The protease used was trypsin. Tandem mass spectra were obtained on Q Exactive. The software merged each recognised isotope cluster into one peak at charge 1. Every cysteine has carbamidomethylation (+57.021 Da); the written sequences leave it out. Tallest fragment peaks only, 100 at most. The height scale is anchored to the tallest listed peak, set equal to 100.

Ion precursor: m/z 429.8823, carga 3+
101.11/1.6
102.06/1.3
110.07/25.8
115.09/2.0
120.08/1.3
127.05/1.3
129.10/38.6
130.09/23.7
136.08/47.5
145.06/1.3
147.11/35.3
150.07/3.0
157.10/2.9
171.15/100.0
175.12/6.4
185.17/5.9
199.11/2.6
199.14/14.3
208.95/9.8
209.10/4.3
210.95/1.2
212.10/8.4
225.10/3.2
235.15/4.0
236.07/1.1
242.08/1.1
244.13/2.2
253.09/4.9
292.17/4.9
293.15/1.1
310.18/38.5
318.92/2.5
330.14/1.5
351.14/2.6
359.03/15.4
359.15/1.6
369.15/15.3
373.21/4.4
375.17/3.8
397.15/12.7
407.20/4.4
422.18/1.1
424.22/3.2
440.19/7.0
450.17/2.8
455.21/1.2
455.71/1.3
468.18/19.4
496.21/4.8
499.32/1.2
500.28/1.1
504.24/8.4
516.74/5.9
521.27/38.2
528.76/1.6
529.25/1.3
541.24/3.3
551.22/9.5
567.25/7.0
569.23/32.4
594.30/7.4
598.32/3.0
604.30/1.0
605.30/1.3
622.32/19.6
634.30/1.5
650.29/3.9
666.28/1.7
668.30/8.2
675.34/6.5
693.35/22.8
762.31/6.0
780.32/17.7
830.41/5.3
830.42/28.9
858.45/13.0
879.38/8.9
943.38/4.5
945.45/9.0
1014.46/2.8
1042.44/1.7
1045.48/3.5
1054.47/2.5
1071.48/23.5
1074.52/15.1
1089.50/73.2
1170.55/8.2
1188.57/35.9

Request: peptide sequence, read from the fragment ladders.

Precursor (3+) at m/z 429.8823: neutral mass 1286.625 Da.

With water plus a proton (19.018) as the starting point, the y ladder from the C-terminus reads:
y1 147.11: +128.09 = K
y2 310.18: +163.07 = Y
y3 424.22: +114.04 = N
y4 521.27: +97.05 = P
y5 622.32: +101.05 = T
y6 693.35: +71.03 = A
y7 830.42: +137.07 = H
y8 945.45: +115.03 = D
y10 1089.50: +144.05 = a gap that may be G + S (this step gives no order)
y11 1188.57: +99.07 = V
MH+ exceeds the last y ion by 99.06, corresponding to V

What the steps support is VV[144.05]DHATPNYK; they leave the rest open.

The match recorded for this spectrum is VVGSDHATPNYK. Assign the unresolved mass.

144.05 = GS (calculated 144.053)
The peptide's calculated mass is 1286.626 Da.

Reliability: 0.99
Matched peaks: 147.11: y_1; 310.18: y_2; 424.22: y_3; 521.27: y_4; 622.32: y_5; 693.35: y_6; 830.42: y_7; 945.45: y_8; 516.74: y_9²⁺; 1089.50: y_10; 1188.57: y_11; 199.14: b_2; 129.10: y_1-H2O; 130.09: y_1-NH3; 292.17: y_2-H2O; 293.15: y_2-NH3; 407.20: y_3-NH3; 504.24: y_4-NH3; 604.30: y_5-H2O; 605.30: y_5-NH3; 675.34: y_6-H2O; 1014.46: y_9-H2O; 1071.48: y_10-H2O; 1170.55: y_11-H2O; 171.15: a_2; 127.05: GS-H2O internal; 145.06: GS internal; 157.10: VG internal; 199.11: TP internal; 209.10: HA internal; 212.10: PN internal; 225.10: DH-CO internal; 244.13: VGS internal; 253.09: DH internal; 359.15: VGSD internal; 375.17: PNY internal; 397.15: GSDH internal; 101.11: immonium K; 110.07: immonium H; 136.08: immonium Y